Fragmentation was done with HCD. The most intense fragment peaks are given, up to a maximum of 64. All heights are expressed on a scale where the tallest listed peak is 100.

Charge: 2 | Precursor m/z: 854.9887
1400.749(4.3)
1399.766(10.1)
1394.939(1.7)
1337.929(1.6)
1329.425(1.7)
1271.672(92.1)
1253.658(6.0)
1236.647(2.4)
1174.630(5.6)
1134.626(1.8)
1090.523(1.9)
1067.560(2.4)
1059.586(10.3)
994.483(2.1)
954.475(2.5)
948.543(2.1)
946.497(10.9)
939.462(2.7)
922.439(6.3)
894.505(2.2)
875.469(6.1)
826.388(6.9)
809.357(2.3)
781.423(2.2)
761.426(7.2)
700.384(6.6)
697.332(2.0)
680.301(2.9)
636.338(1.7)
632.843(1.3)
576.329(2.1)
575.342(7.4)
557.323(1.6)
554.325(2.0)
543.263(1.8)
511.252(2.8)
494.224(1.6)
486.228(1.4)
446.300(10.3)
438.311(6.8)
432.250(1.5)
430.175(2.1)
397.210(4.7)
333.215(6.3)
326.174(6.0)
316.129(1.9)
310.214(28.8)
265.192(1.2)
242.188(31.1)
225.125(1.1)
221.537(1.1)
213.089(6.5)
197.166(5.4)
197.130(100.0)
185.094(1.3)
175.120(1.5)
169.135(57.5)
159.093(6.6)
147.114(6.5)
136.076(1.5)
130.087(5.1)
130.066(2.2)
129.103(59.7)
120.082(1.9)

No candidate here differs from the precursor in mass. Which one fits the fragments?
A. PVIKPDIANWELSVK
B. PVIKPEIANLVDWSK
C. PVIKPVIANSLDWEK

Answer: A
Series b and y, matched ions: 17 for A, 9 for B and 9 for C.

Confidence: 0.99
Ion assignments:
197.130: b2
1271.672: y11
129.103: y1-H2O
169.135: a2
242.188: IK internal
310.214: b3
946.497: y8
446.300: y4
1059.586: y9
1399.766: y12
575.342: y5
761.426: y6
438.311: b4
159.093: imm(W)
700.384: y12++
213.089: PD internal
147.114: y1
333.215: y3
875.469: y7
1253.658: y11-H2O
326.174: PDI internal
1174.630: y10
130.087: y1-NH3
397.210: PDIA internal
511.252: PDIAN internal
430.175: NWE internal
697.332: PDIANW internal
316.129: WE internal
1134.626: b10
543.263: NWEL internal
636.338: y11++
185.094: PD-CO internal